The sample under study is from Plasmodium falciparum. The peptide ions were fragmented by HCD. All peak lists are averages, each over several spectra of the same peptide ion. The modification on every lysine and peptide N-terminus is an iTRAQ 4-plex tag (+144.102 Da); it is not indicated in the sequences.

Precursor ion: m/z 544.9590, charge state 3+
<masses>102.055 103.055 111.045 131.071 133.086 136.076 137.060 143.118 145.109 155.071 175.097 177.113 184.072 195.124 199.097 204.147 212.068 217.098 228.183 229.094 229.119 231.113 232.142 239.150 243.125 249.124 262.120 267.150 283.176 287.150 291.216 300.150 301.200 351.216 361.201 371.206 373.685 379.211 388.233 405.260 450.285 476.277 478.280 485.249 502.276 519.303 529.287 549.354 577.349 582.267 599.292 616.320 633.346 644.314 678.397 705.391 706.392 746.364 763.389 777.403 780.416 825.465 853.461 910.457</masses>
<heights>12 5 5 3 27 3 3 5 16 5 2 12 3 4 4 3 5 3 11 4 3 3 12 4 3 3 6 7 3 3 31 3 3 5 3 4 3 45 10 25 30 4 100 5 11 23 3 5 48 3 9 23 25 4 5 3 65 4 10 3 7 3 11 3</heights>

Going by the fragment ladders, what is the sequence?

The precursor m/z of 544.9590 at charge 3+ translates to a neutral mass of 1631.855 Da.

Start at 19.018 (water plus a proton) and follow the y series from the C-terminus:
y1 291.216: +272.198 = K(+144.10)
y2 405.260: +114.044 = N
y3 519.303: +114.043 = N
y4 633.346: +114.043 = N
y5 780.416: +147.070 = F
Gap between the last y ion and the whole peptide (MH+): 852.45 = an unresolved gap

b series, N-terminal end first, starting from the mass of a proton (1.007):
b1 232.142: +231.135 = S with the terminal +144.10
b2 379.211: +147.069 = F
b3 478.280: +99.069 = V
b4 577.349: +99.069 = V
b5 706.392: +129.043 = E
b6 853.461: +147.069 = F

The peptide comes out as SFVVEFFNNNK, calculated mass 1631.855 Da.

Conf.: high
Fragment assignments: 478.280: b3, 706.392: b5, 577.349: b4, 379.211: b2, 291.216: y1, 450.285: a3, 633.346: y4, 405.260: y2, 616.320: y4-NH3, 519.303: y3, 145.109: tag ion, 232.142: b1, 102.055: Imm-E, 502.276: y3-NH3, 853.461: b6, 763.389: y5-NH3, 388.233: y2-NH3, 780.416: y5, 262.120: int. FN, 549.354: a4, 351.216: a2, 678.397: a5, 229.094: int. NN, 825.465: a6, 229.119: int. VE, 910.457: y6-NH3, 361.201: b2-H2O, 204.147: a1